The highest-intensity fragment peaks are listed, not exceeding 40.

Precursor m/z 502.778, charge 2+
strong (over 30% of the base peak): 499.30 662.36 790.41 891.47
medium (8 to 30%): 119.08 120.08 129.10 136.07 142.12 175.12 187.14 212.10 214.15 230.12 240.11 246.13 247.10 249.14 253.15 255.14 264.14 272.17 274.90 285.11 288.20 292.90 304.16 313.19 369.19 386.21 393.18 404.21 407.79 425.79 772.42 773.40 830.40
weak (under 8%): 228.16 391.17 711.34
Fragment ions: 175.12 = y(1), 272.17 = y(2), 386.21 = y(3), 499.30 = y(4), 662.36 = y(5), 790.41 = y(6), 891.47 = y(7), 255.14 = y(2)-NH3, 369.19 = y(3)-NH3, 773.40 = y(6)-NH3, 187.14 = a(2), 212.10 = int. NP
Proposed peptide: ITQYLNPR, confident
Modifications: none; Share of listed intensity explained: 58%; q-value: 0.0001; Organism: Corynebacterium glutamicum; Measured neutral mass: 1003.541 Da; Order taken from the database: none

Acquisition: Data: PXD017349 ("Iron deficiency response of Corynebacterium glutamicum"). Sample source (organism): Corynebacterium glutamicum ATCC 13032. The sample: strain: ATCC 13032; genotype: wild type; material: cells; medium: glucose minimal medium; time: late exponential phase; treatment: regular iron; dose: 36 µM iron. Digest: trypsin. Spectrometer: TripleTOF 6600.